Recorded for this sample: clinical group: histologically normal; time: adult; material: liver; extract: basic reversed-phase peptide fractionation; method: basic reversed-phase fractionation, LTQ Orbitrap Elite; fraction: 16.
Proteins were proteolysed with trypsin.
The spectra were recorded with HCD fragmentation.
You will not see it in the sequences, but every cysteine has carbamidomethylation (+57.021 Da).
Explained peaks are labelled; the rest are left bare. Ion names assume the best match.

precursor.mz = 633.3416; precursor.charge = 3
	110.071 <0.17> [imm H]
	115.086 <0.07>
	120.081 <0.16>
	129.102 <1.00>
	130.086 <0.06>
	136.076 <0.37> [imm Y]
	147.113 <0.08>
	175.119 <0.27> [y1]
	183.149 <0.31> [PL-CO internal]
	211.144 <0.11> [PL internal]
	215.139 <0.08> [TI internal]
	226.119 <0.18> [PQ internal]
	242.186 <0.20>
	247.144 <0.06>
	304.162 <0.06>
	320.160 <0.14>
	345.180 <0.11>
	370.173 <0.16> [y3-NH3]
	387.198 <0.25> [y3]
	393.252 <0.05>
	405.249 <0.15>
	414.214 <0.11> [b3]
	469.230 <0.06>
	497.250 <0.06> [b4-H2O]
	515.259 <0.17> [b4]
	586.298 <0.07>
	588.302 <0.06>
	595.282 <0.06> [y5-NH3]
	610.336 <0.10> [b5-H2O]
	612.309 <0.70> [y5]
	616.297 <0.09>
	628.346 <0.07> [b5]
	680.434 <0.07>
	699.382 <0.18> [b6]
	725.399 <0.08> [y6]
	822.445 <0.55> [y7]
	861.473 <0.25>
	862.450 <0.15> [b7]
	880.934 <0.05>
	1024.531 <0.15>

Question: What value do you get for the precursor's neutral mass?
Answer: 1897.003 Da, found by subtracting 1.00728 from the m/z and multiplying the difference by 3.

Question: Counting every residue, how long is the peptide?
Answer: 16 residues.

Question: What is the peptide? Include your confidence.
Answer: IYHTIAYLTPLPQPN(+0.98)R, firm

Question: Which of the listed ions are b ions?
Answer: b3, b4, b5, b6 and b7.

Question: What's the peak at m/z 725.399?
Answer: The ion at m/z 725.399 is y6, corresponding to the last 6 residues (LPQPNR), charge 1+.

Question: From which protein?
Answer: Microsomal glutathione S-transferase 1 (MGST1, P10620), residues 115 to 130.

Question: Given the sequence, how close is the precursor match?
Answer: That is an error of -3.6 ppm, since the calculated m/z is 633.3439.